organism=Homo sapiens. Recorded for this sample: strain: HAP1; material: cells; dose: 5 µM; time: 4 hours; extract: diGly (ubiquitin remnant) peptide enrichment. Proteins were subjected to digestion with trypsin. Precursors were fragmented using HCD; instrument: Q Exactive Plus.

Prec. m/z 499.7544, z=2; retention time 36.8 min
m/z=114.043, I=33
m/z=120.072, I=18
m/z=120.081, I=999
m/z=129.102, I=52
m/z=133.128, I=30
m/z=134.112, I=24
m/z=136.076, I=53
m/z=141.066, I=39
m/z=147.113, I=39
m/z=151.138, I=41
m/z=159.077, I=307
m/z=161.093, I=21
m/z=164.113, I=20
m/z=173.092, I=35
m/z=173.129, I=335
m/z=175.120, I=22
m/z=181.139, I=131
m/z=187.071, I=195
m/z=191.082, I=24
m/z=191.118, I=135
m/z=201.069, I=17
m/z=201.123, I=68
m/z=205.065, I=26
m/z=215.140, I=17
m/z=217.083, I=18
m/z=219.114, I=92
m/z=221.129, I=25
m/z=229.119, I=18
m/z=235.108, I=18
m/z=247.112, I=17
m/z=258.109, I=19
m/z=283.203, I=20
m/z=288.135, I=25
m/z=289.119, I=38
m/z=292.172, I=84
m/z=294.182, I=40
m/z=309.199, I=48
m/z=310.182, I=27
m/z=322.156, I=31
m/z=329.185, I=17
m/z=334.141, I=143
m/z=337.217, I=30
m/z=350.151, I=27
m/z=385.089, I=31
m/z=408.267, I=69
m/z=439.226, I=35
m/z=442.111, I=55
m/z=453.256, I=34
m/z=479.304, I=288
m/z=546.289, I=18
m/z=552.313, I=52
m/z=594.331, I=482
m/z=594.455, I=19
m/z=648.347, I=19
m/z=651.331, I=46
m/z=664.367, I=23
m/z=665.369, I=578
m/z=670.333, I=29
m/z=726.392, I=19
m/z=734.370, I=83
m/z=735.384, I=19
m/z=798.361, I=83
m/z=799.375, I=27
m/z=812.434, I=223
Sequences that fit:
#1 DAFADAVQR[Label:13C(6)] - high
Mods: a heavy SILAC label on R9
Formula: C36[13C]6H65N13O15
Theoretical neutral mass: 997.4924 Da
Precursor error: +1.8 ppm
Cleavages seen: 7 of 8
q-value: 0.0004
Organism: Homo sapiens
What each peak is: 120.081 (F immonium), 159.077 (a2), 164.113 (y1-NH3), 181.139 (y1), 187.071 (b2), 191.118 (internal-AF-CO), 219.114 (internal-AF), 258.109 (internal-ADA), 292.172 (y2-NH3), 309.199 (y2), 334.141 (b3), 408.267 (y3), 479.304 (y4), 594.331 (y5), 648.347 (y6-NH3), 665.369 (y6), 812.434 (y7)